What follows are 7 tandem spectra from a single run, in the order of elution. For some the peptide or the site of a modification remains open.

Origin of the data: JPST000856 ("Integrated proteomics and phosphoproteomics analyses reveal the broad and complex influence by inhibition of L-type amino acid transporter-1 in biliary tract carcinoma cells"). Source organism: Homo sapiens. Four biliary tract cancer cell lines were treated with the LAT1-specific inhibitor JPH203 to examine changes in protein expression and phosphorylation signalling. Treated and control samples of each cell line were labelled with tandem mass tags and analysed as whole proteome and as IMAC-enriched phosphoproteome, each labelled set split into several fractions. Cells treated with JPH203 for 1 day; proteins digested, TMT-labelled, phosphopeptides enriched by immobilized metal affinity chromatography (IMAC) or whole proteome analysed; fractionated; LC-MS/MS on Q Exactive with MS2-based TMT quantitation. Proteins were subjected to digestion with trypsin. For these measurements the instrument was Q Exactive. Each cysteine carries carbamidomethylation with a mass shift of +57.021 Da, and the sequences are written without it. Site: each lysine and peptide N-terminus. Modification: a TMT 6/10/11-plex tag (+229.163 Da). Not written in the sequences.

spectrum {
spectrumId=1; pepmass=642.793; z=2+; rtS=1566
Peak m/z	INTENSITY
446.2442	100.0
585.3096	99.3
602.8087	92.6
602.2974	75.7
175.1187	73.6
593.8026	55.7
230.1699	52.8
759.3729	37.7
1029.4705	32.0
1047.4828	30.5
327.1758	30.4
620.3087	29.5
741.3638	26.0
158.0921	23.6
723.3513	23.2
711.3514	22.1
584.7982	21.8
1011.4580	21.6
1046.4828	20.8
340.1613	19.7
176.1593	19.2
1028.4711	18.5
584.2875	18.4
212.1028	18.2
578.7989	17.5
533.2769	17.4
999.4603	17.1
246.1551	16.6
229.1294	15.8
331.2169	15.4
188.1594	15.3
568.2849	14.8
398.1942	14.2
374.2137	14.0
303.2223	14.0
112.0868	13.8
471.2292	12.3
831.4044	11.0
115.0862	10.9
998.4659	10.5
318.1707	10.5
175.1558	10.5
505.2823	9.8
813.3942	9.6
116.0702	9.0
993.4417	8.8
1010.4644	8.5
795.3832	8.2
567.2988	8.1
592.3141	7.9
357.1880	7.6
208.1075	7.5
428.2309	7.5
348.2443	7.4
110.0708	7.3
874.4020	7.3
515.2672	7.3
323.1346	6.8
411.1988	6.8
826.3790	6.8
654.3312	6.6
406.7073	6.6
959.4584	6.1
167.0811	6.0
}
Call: TDSS[Phospho]PNQAR (confidence 99%)
Elemental formula: C45[13C]4H83N15[15N]O22P
Taxon: Homo sapiens
Measured neutral mass: 1283.571 Da
Assignments:
* 446.24 = b2
* 585.31 = y5
* 602.30 = b4-H3PO4
* 175.12 = y1
* 593.80 = prec-H3PO4^2
* 230.17 = tag ion
* 741.36 = y7-H3PO4
* 158.09 = y1-NH3
* 340.16 = int PNQ
* 212.10 = int PN
* 533.28 = b3
* 246.16 = y2
* 229.13 = y2-NH3
* 331.22 = b1
* 568.28 = y5-NH3
* 374.21 = y3
* 303.22 = a1
* 112.09 = immonium R-NH3
* 471.23 = y4-NH3
* 505.28 = a3
* 813.39 = b6-H3PO4
* 357.19 = y3-NH3
* 428.23 = b2-H2O
* 515.27 = b3-H2O
* 411.20 = int PNQA
* 654.33 = y6-H3PO4

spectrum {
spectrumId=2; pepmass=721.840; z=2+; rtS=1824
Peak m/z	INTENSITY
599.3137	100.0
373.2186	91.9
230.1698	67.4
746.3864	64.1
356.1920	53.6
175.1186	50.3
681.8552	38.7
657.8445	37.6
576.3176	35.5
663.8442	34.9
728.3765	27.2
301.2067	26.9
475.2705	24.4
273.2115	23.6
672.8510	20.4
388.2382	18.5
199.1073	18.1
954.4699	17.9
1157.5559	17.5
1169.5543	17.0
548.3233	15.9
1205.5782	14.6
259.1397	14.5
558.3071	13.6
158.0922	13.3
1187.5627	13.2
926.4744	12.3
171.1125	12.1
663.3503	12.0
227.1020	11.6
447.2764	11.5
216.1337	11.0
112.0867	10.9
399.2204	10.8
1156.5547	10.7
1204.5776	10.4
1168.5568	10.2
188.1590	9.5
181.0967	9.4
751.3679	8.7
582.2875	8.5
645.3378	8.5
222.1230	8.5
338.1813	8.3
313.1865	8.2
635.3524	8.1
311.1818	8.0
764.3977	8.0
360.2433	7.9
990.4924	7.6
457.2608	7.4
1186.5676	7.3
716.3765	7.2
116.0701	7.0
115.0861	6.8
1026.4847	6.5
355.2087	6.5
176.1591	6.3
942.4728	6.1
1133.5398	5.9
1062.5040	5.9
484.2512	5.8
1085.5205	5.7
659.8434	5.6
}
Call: ASSTST[Phospho]PEPTR (confidence 95%)
Elemental formula: C53[13C]4H97N15[15N]O25P
Taxon: Homo sapiens
Measured neutral mass: 1441.665 Da
Assignments:
* 599.31 = y5
* 373.22 = y3
* 230.17 = tag ion
* 746.39 = b6-H3PO4
* 356.19 = y3-NH3
* 175.12 = y1
* 576.32 = b4
* 301.21 = b1
* 475.27 = b3
* 273.21 = a1
* 672.85 = prec-H3PO4^2
* 388.24 = b2
* 199.11 = int PT
* 548.32 = a4
* 259.14 = y2-NH3
* 558.31 = b4-H2O
* 158.09 = y1-NH3
* 171.11 = int PT-CO
* 663.35 = b5
* 227.10 = int PE
* 447.28 = a3
* 112.09 = immonium R-NH3
* 181.10 = int PT-H2O
* 582.29 = y5-NH3
* 645.34 = b5-H2O
* 635.35 = a5
* 360.24 = a2
* 457.26 = b3-H2O
* 355.21 = y3-H2O
* 484.25 = y4-H2O

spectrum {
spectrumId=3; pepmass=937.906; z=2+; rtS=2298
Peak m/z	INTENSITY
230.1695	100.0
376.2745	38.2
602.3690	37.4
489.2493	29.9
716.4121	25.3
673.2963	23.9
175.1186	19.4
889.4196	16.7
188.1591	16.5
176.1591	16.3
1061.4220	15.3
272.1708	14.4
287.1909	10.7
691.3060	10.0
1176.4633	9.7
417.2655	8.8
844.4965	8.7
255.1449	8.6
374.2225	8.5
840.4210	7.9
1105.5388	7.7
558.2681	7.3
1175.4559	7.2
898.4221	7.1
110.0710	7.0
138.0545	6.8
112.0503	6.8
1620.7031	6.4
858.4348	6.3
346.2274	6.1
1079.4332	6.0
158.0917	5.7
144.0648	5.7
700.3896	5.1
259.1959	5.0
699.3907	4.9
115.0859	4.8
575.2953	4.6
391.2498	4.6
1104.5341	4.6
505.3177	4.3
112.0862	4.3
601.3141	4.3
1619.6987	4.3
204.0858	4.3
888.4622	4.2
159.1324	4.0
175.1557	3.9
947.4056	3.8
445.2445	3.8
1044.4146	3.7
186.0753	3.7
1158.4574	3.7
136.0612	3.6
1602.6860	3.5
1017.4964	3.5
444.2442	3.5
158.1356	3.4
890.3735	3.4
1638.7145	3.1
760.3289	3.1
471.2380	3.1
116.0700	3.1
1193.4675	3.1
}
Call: GSDS[Phospho]DSEGDNPEK (confidence 90%); else GSDSDS[Phospho]EGDNPEK (confidence 10%)
Too few site-determining ions to place the modification firmly.
Elemental formula: C66[13C]8H118N17[15N]2O35P
Taxon: Homo sapiens
Measured neutral mass: 1873.797 Da
Assignments (best match):
* 230.17 = tag ion
* 376.27 = y1
* 602.37 = y3
* 489.25 = b3
* 716.41 = y4
* 673.30 = b5-H3PO4
* 1061.42 = b9-H3PO4
* 287.19 = b1
* 1176.46 = b10-H3PO4 M+1
* 374.22 = b2
* 558.27 = b4-H3PO4
* 1175.46 = b10-H3PO4
* 346.23 = a2
* 259.20 = a1
* 699.39 = y4-NH3
* 1104.53 = y8
* 505.32 = y2
* 888.46 = y6
* 1017.50 = y7
* 760.33 = b6-H3PO4
* 471.24 = b3-H2O

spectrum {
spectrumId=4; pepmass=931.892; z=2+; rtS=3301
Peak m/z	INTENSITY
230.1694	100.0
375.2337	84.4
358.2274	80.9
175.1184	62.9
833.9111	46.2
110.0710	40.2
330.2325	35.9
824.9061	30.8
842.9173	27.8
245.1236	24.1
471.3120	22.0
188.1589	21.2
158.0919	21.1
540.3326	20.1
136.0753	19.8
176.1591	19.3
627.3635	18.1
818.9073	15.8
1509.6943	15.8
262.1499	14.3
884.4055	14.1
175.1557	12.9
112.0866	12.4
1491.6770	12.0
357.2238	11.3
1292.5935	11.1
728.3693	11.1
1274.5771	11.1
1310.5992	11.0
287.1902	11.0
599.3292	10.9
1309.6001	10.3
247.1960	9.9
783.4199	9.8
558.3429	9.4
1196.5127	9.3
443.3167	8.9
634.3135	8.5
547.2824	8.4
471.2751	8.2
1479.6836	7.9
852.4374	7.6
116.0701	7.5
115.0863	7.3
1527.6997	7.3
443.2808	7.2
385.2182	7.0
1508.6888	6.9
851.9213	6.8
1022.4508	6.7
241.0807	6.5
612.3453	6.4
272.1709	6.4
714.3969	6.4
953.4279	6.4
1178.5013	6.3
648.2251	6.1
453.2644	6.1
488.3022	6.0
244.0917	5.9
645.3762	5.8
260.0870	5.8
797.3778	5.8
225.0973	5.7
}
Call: QLSSS[Phospho]S[Phospho]SYSGDISR (confidence 85%); else QLSS[Phospho]SS[Phospho]SYSGDISR (confidence 10%)
Too few site-determining ions to place the modification firmly.
Elemental formula: C67[13C]4H118N19[15N]O34P2
Taxon: Homo sapiens
Measured neutral mass: 1861.769 Da
Assignments (best match):
* 230.17 = tag ion
* 375.23 = y3
* 358.23 = b1
* 175.12 = y1
* 330.23 = a1
* 245.12 = y2-NH3
* 471.31 = b2
* 158.09 = y1-NH3
* 540.33 = b3-H2O
* 136.08 = immonium Y
* 627.36 = b4-H2O
* 262.15 = y2
* 884.41 = y8
* 112.09 = immonium R-NH3
* 357.22 = y3-H2O
* 558.34 = b3
* 443.32 = a2
* 634.31 = y6
* 547.28 = y5
* 714.40 = b5-H3PO4
* 953.43 = y9-H3PO4
* 645.38 = b4
* 260.09 = int SGD
* 797.38 = y7

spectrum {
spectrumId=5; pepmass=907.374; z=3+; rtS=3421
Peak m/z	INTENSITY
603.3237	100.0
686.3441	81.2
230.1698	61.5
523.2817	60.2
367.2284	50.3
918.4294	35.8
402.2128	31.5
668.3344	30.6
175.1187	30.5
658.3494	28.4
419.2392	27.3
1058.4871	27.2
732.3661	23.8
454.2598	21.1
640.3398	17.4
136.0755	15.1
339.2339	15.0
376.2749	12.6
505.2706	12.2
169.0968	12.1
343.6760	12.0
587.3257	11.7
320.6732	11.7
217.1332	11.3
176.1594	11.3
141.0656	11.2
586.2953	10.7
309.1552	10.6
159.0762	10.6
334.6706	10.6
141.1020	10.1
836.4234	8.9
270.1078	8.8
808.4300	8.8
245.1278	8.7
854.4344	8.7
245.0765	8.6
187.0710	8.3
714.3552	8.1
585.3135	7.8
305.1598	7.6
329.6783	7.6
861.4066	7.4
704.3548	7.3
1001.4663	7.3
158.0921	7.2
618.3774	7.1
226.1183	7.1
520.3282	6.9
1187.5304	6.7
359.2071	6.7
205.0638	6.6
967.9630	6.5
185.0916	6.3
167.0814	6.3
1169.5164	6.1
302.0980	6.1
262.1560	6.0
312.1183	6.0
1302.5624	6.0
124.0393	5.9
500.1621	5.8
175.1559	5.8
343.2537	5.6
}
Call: HSS[Phospho]YPAGTEDDEGM[Oxidation]GEEPSPFR (confidence 65%); else HSSYPAGT[Phospho]EDDEGM[Oxidation]GEEPSPFR (confidence 35%)
Too few site-determining ions to place the modification firmly.
Taxon: Homo sapiens
Measured neutral mass: 2719.100 Da
Assignments (best match):
* 603.32 = y5
* 686.34 = b4-H3PO4
* 230.17 = tag ion
* 523.28 = b3-H3PO4
* 367.23 = b1
* 918.43 = y8
* 402.21 = y3-NH3
* 175.12 = y1
* 419.24 = y3
* 1058.49 = y10-CH4SO
* 732.37 = y6
* 454.26 = b2
* 136.08 = immonium Y
* 339.23 = a1
* 169.10 = int PA
* 343.68 = b4-H3PO4^2
* 141.07 = int GT-H2O
* 586.30 = y5-NH3
* 159.08 = int GT
* 141.10 = int PA-CO
* 245.13 = y4-NH3^2
* 854.43 = b6-H3PO4
* 245.08 = int ED
* 187.07 = int EG
* 714.36 = y6-H2O
* 585.31 = y5-H2O
* 305.16 = y2-NH3
* 861.41 = y7
* 1001.47 = y9-CH4SO
* 158.09 = y1-NH3
* 226.12 = int PAG
* 1187.53 = y11-CH4SO
* 205.06 = int GM[Oxidation]
* 185.09 = int PS
* 167.08 = int PS-H2O
* 302.10 = int DEG
* 1302.56 = y12-CH4SO

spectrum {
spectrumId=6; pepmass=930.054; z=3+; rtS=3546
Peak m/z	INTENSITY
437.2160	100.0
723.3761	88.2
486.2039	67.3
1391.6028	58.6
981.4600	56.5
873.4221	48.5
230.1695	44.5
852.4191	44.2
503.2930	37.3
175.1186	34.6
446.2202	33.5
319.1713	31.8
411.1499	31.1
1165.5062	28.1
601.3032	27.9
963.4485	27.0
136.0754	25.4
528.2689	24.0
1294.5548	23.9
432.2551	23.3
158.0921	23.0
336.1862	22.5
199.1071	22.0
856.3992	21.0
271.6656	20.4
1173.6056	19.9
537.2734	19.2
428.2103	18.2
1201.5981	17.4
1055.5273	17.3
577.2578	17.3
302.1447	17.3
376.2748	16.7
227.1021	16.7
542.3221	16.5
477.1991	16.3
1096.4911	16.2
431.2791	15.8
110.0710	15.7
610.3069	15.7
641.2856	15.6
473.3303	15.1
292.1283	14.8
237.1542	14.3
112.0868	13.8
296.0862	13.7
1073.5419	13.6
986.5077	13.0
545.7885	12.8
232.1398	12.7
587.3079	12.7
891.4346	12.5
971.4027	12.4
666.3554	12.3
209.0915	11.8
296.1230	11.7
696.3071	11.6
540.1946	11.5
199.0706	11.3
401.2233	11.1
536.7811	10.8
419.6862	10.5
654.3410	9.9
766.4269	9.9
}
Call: SRS[Phospho]ESDLSQPES[Phospho]DEEGYALSGR (confidence 85%); else S[Phospho]RSESDLSQPES[Phospho]DEEGYALSGR (confidence 15%)
Too few site-determining ions to place the modification firmly.
Elemental formula: C104[13C]4H173N30[15N]O51P2
Taxon: Homo sapiens
Measured neutral mass: 2787.140 Da
Assignments (best match):
* 437.22 = b6-H3PO4^2
* 723.38 = y7
* 486.20 = b6^2
* 1391.60 = y13-H3PO4
* 981.46 = y9
* 873.42 = b6-H3PO4
* 230.17 = tag ion
* 852.42 = y8
* 503.29 = y5
* 175.12 = y1
* 319.17 = y3
* 1165.51 = y11-H3PO4
* 601.30 = b9-H3PO4^2
* 963.45 = y9-H2O
* 136.08 = immonium Y
* 1294.55 = y12-H3PO4
* 432.26 = y4
* 158.09 = y1-NH3
* 336.19 = b4-H3PO4^2
* 199.11 = int PE-CO
* 271.67 = b3-H3PO4^2
* 537.27 = b8-H3PO4^2
* 1201.60 = b9-H3PO4
* 577.26 = b8-H2O^2
* 302.14 = y3-NH3
* 227.10 = int PE
* 542.32 = b3-H3PO4
* 477.20 = b6-H2O^2
* 1096.49 = y10
* 641.29 = b9-H2O^2
* 292.13 = int GYA
* 237.15 = b2^2
* 112.09 = immonium R-NH3
* 1073.54 = b8-H3PO4
* 986.51 = b7-H3PO4
* 232.14 = y2
* 971.40 = b6
* 666.36 = y6
* 209.09 = int PE-H2O
* 696.31 = y13-H3PO4^2
* 419.69 = b5-H2O^2

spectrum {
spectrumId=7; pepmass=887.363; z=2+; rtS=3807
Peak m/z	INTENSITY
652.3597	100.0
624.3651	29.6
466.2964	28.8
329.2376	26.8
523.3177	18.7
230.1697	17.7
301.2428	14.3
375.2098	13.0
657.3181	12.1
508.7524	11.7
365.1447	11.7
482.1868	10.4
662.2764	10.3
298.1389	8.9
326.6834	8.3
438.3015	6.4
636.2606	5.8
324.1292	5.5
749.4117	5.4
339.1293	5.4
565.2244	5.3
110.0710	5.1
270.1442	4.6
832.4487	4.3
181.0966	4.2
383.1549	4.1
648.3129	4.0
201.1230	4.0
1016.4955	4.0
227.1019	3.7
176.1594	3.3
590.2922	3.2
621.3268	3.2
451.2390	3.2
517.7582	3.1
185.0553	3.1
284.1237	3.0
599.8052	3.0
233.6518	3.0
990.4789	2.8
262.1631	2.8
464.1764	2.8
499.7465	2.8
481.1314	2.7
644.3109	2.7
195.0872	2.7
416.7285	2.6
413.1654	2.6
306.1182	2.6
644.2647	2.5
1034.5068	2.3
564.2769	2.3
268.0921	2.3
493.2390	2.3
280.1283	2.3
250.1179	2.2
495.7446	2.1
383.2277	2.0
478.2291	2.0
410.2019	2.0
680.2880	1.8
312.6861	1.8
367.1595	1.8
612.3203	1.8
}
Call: VHGEPT[Phospho]SDLS[Phospho]DID (confidence 90%); else VHGEPTS[Phospho]DLS[Phospho]DID (confidence 5%)
Too few site-determining ions to place the modification firmly.
Elemental formula: C65[13C]4H111N16[15N]O33P2
Taxon: Homo sapiens
Measured neutral mass: 1772.711 Da
Assignments (best match):
* 652.36 = b4
* 624.37 = a4
* 466.30 = b2
* 329.24 = b1
* 523.32 = b3
* 230.17 = tag ion
* 301.24 = a1
* 438.30 = a2
* 324.13 = int HGE
* 749.41 = b5
* 110.07 = immonium H
* 832.45 = b6-H3PO4
* 227.10 = int EP
* 517.76 = b8-H3PO4^2
* 284.12 = int GEP
* 481.13 = int PT[Phospho]SD
* 195.09 = int HG
* 416.73 = b6-H3PO4^2
* 306.12 = int HGE-H2O
* 1034.51 = b8-H3PO4